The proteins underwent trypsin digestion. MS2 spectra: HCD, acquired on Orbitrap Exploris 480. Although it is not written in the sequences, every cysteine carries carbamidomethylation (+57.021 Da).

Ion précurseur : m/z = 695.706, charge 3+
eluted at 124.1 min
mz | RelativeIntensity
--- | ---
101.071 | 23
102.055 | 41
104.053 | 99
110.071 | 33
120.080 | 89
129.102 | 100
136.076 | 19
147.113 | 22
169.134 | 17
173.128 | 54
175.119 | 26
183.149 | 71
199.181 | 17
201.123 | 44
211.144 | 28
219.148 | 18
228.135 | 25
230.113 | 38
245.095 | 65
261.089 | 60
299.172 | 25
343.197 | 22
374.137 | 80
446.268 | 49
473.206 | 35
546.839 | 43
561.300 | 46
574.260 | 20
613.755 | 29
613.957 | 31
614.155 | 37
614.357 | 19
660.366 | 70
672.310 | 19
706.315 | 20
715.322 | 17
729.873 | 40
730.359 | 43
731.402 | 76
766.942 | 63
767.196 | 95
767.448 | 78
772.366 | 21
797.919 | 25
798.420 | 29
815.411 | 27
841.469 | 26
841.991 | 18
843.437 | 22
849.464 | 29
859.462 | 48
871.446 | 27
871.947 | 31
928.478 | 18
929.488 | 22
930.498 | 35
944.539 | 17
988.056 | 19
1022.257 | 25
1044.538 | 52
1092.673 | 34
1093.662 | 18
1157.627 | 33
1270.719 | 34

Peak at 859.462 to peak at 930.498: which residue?
The residue mass of alanine (A) is 71.037, which matches the gap of 71.036.

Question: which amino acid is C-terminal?
It is arginine (R).

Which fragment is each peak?
175.12 is y1 | 446.27 is y4 | 561.30 is y5 | 660.37 is y6 | 731.40 is y7 | 859.46 is y8 | 930.50 is y9 | 1044.54 is y10 | 1157.63 is y11 | 1270.72 is y12 | 245.10 is b2 | 374.14 is b3 | 473.21 is b4 | 574.26 is b5 | 928.48 is b8 | 299.17 is internal-LNA | 343.20 is internal-TQI | 101.07 is immonium Q | 102.06 is immonium E | 104.05 is immonium M

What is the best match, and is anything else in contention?
#1 [+42.0106]-AMEVTQILLNAQAVDGTLR - high

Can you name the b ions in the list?
b2, b3, b4, b5 and b8.

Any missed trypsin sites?
No, none.

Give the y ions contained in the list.
y1, y4, y5, y6, y7, y8, y9, y10, y11 and y12.